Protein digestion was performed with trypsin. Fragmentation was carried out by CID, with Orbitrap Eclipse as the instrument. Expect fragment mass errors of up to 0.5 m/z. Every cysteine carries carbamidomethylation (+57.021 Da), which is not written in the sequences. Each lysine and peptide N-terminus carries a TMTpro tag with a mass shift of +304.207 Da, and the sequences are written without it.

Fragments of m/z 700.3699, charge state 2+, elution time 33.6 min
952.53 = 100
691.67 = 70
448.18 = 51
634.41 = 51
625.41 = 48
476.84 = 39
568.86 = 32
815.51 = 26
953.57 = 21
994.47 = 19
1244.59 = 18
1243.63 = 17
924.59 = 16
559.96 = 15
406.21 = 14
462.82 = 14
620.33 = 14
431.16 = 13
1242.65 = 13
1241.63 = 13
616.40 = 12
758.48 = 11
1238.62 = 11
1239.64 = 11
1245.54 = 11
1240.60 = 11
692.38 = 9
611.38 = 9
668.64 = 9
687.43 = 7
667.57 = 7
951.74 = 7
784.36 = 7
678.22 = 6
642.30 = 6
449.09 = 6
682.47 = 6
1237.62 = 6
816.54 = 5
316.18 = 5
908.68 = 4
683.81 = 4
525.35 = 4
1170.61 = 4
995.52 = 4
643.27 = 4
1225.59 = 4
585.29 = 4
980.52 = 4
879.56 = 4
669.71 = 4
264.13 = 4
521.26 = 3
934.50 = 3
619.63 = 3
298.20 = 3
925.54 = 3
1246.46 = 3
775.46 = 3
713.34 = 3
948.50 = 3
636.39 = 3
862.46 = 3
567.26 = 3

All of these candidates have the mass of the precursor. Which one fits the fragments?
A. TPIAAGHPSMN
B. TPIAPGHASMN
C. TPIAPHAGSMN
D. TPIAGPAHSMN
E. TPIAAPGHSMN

The answer is A.

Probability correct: 0.99
Annotated peaks: 952.53 (b7), 691.67 (parent-H2O++), 448.18 (y4), 634.41 (b10++), 476.84 (b7++), 568.86 (b9++), 815.51 (b6), 953.57 (b7 iso1), 994.47 (y10), 924.59 (a7), 406.21 (b1), 431.16 (y4-NH3), 616.40 (b3), 758.48 (b5), 687.43 (b4), 784.36 (y8), 642.30 (y6), 449.09 (y4 iso1), 816.54 (b6 iso1), 995.52 (y10 iso1), 585.29 (y5), 879.56 (y9-H2O), 264.13 (y2), 934.50 (b7-H2O), 713.34 (y7), 567.26 (y5-H2O)